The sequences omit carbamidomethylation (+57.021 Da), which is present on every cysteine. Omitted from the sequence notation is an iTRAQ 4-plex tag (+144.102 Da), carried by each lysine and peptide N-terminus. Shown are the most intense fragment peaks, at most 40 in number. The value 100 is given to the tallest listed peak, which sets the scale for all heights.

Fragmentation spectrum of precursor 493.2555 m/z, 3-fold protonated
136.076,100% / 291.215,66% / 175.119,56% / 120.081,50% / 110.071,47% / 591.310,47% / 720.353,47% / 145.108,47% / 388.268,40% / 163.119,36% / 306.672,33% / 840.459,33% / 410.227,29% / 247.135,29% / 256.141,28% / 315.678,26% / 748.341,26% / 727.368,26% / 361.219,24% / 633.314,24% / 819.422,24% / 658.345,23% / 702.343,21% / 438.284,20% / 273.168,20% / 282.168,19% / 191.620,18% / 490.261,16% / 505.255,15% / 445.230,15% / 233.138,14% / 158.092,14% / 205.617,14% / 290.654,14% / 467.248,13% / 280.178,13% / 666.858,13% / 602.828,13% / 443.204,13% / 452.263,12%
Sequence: QHTFVETESVR with an M+1 precursor
Est. probability: 90%
Runners-up: HQTKCSICR 5%
Another sequence also explains some of the peaks.
PTMs: only the fixed ones; Matched intensity: 47%; Cleavages seen: 9 of 10; Neutral mass: 1476.745 Da (M+1 peak); Order not fixed by the main ion series: S9-V10
Identified fragments (top candidate):
immonium H 110.071
immonium F 120.081
tag ion 145.108
y1-NH3 158.092
y1 175.119
b2++ 205.617
b3-H2O++ 247.135
b3++ 256.141
b1 273.168
y3 361.219
b2 410.227
y4 490.261
y5 591.310
b4 658.345
y6-H2O 702.343
y6 720.353
y7 819.422

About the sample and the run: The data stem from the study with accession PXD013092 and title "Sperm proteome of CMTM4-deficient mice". The sample originates from Mus musculus. The enzyme used for digestion was trypsin. The data come from Q Exactive.